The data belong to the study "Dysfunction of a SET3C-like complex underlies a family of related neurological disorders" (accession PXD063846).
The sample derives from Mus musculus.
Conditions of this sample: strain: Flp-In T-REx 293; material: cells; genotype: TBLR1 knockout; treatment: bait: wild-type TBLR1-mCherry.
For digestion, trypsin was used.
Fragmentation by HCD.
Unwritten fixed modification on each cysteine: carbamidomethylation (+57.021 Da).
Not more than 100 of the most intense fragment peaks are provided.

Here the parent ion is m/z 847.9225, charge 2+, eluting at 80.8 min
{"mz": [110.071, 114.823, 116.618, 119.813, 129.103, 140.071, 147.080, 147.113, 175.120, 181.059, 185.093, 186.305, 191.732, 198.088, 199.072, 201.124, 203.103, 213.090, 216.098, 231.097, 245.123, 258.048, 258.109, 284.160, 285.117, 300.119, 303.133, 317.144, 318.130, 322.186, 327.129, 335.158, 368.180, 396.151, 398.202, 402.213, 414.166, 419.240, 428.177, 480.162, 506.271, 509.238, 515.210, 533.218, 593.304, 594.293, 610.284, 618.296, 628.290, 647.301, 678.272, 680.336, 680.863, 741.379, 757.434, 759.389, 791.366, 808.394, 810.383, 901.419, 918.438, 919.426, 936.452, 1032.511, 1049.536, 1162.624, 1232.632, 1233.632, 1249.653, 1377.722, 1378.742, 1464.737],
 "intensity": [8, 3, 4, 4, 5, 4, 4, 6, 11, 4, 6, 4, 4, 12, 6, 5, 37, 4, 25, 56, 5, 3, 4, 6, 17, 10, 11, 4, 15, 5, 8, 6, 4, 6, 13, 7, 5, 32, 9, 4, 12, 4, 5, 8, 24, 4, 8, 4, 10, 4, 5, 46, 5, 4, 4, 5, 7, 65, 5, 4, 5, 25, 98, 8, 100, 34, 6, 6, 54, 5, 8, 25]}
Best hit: TESQSLLQQSSSPFR
Assignment confidence: firm
Modified residues: none
Calculated monoisotopic mass: 1693.8271 Da
Share of listed intensity explained: 79%
Bond coverage: 13 of 14
Taxon: Mus musculus
Residues the ladder does not order: T1-E2
What each peak is:
175.120 y1
185.093 SP internal
198.088 SQ-18 internal
201.124 SL internal
203.103 a2
213.090 b2-18
216.098 SQ internal
231.097 b2
300.119 b3-18
318.130 b3
322.186 y2
402.213 y3-17
419.240 y3
428.177 b4-18
506.271 y4
515.210 b5-18
533.218 b5
593.304 y5
628.290 b6-18
680.336 y6
741.379 b7-18
759.389 b7
791.366 y7-17
808.394 y7
918.438 y8-18
919.426 y8-17
936.452 y8
1032.511 y9-17
1049.536 y9
1162.624 y10
1232.632 y11-17
1233.632 y11-17+i
1249.653 y11
1377.722 y12
1464.737 y13